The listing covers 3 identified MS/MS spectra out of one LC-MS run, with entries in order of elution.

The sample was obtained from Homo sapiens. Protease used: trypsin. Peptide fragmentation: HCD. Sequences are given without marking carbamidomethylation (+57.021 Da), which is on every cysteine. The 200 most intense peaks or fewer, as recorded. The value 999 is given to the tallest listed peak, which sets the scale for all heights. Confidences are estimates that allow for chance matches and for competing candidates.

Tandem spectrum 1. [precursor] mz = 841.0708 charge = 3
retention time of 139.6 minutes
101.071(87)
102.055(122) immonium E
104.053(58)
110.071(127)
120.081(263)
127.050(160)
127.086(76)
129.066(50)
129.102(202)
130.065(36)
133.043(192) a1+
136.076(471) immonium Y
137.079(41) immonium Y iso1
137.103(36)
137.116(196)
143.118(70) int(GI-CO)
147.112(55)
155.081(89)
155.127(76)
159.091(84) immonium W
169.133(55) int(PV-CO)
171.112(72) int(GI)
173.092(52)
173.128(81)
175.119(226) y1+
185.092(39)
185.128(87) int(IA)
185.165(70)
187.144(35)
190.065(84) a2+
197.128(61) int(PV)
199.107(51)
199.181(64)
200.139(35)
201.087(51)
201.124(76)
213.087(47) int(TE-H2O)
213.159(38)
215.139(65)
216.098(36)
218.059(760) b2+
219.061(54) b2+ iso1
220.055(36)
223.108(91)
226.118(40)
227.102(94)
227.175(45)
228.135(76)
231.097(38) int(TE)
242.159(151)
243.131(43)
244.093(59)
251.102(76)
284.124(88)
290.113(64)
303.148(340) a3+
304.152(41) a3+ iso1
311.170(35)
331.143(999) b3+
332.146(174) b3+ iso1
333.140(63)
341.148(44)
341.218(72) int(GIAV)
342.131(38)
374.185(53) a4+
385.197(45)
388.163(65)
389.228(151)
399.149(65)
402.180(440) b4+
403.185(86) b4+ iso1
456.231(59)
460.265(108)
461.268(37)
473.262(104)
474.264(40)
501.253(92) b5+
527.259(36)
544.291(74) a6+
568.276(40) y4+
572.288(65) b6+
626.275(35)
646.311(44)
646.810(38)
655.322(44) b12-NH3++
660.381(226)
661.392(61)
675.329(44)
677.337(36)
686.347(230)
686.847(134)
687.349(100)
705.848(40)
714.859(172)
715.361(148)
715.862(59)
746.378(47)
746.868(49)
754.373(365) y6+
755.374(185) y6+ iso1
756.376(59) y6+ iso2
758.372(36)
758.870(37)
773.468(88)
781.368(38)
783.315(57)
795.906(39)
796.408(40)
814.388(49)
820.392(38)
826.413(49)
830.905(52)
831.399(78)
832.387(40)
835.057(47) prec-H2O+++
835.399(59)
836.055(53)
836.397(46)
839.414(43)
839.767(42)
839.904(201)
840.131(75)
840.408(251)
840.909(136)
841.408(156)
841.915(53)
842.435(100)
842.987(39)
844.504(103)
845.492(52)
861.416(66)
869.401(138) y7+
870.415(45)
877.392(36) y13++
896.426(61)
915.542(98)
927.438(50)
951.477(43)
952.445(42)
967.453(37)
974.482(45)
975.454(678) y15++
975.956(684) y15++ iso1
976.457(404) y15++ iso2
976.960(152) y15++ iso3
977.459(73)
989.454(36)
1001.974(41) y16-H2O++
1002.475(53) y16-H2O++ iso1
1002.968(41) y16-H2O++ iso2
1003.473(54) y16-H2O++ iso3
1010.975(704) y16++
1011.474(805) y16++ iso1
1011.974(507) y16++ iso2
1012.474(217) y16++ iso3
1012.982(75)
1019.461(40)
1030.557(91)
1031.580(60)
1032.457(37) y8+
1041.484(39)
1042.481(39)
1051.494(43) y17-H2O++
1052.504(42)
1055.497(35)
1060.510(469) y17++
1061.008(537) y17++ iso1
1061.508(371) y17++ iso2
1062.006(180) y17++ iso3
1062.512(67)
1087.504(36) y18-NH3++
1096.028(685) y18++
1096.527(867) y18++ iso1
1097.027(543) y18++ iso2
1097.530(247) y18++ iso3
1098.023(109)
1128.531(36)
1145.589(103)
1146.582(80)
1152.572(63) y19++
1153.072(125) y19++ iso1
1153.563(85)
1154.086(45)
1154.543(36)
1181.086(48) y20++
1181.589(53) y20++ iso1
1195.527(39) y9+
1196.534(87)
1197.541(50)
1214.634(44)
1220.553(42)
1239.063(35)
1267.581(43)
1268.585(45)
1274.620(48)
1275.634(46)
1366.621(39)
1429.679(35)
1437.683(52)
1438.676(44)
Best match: CGIAVAPVSRWEYYDSVYTER (prob. 90%)
Elemental formula: C113H165N29O35S
Bond coverage: 13 of 20
Organism: Homo sapiens
Order not fixed by the main ion series: P7-V8, S9-E12, S16-V17, Y18-E20

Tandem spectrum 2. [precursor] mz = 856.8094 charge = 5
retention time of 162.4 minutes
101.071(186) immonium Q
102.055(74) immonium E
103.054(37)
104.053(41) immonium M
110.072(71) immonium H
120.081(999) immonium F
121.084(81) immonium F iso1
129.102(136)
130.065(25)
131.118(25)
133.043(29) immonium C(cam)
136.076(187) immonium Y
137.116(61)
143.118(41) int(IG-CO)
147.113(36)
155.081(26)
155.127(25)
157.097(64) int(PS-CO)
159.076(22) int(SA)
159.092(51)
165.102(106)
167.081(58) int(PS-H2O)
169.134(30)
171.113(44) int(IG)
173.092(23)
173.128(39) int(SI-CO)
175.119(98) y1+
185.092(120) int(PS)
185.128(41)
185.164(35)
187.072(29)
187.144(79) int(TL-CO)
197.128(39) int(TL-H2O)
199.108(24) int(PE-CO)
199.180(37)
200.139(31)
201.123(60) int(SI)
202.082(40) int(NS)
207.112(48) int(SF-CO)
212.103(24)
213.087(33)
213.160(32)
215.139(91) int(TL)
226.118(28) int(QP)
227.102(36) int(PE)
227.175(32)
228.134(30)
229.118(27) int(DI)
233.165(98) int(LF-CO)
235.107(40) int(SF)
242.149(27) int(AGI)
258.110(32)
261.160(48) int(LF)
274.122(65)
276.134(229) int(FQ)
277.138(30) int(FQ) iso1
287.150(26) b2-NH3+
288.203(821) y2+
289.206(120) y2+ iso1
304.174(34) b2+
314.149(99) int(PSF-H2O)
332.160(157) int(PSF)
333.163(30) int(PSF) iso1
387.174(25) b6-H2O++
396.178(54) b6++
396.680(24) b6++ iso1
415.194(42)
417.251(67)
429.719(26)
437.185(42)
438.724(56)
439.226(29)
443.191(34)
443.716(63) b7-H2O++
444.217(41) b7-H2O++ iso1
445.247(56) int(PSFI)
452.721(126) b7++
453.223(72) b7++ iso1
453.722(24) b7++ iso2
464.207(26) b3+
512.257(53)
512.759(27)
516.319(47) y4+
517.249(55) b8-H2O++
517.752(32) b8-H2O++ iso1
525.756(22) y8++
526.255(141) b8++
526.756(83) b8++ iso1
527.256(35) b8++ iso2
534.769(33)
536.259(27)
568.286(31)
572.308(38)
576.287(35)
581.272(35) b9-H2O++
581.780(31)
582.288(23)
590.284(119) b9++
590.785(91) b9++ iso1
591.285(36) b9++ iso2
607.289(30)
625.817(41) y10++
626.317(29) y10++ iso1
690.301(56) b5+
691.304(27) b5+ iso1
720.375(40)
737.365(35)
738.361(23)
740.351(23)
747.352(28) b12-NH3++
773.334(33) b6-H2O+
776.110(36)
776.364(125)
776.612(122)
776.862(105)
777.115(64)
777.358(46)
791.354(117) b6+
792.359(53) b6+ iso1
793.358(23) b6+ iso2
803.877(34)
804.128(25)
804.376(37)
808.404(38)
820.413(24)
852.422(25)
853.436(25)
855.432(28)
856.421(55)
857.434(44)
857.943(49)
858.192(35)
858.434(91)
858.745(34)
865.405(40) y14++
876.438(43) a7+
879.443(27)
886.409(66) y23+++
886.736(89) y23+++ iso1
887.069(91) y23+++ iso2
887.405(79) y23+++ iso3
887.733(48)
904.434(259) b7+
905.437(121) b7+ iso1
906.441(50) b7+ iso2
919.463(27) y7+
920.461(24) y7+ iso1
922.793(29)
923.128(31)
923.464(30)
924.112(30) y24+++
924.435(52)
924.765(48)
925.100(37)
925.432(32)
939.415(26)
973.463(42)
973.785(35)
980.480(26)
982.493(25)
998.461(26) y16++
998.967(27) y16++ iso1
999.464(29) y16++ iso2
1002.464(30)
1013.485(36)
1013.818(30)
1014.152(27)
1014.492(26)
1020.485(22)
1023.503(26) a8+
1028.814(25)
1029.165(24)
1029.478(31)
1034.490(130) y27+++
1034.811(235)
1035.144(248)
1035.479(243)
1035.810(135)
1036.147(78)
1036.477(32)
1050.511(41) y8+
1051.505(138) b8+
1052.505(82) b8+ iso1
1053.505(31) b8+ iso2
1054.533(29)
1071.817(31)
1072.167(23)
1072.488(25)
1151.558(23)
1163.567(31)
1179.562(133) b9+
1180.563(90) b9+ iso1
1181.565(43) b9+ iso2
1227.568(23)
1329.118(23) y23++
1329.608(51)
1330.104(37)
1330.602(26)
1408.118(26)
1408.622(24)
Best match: FRCPETLFQPSFIGM(ox)ESAGIHETTYNSIMKCDIDIR (prob. 85%)
Elemental formula: C186H287N49O59S4
Bond coverage: 17 of 35
Order not fixed by the main ion series: F1-R2, P4-E5, P10-F12, G14-I20, H21-E22, T23-N26, S27-I28, K30-D32, I33-D34

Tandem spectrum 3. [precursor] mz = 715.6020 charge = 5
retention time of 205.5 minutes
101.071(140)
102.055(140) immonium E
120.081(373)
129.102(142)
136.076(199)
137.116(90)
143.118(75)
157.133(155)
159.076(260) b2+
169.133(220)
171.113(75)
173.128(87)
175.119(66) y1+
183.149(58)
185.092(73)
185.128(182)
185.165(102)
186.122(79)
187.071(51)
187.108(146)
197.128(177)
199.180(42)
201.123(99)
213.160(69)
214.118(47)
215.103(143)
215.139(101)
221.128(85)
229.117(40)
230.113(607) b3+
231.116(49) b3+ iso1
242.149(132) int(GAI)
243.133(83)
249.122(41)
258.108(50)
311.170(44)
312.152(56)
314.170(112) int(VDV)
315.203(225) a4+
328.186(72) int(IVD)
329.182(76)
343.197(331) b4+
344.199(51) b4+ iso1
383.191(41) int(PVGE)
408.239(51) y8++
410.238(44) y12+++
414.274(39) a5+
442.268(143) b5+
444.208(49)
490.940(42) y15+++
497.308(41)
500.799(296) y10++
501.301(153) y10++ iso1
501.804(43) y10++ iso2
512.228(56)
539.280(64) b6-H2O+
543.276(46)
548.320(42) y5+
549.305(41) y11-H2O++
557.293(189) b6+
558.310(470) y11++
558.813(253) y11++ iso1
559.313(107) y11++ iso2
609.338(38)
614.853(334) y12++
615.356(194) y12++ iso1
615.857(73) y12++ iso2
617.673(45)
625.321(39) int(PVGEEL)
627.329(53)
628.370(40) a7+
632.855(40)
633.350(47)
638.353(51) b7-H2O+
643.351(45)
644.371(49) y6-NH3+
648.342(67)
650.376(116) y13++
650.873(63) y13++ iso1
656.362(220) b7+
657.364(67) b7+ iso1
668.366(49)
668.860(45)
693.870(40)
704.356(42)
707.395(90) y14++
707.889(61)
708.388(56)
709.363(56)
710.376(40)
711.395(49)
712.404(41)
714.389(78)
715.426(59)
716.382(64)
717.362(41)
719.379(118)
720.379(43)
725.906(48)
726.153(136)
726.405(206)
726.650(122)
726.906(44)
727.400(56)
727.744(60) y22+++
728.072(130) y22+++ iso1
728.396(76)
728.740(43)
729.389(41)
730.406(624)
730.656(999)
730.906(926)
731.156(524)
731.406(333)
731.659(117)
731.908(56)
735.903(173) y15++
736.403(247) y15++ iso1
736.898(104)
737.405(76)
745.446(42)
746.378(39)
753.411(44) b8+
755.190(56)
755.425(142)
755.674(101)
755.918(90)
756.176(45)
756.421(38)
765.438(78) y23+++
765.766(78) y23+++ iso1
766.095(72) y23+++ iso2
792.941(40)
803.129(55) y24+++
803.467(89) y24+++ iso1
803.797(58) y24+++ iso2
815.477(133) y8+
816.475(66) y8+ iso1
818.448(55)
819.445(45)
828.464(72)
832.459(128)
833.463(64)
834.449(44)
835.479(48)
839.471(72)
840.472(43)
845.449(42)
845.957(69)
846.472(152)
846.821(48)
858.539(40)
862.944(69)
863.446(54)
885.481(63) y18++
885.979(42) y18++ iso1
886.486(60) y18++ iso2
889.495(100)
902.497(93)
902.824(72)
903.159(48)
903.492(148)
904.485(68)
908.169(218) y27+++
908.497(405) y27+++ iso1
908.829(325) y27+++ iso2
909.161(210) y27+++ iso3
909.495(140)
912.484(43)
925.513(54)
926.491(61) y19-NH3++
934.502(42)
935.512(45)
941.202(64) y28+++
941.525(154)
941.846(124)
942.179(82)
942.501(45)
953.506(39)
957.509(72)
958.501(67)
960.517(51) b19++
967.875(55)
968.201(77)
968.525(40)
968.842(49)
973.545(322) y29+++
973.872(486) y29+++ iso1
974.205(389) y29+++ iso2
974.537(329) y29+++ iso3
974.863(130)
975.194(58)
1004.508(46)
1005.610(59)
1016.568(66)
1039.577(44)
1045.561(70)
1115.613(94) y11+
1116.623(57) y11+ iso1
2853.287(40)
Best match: TGAIVDVPVGEELLGRVVDALGNAIDGKGPIGSKTR (prob. 99%)
Elemental formula: C155H265N45O51
Bond coverage: 22 of 35
Organism: Homo sapiens
Order not fixed by the main ion series: T1-G2, G10-E12, G15-V18, A20-L21, G27-K28, G29-I31, G32-T35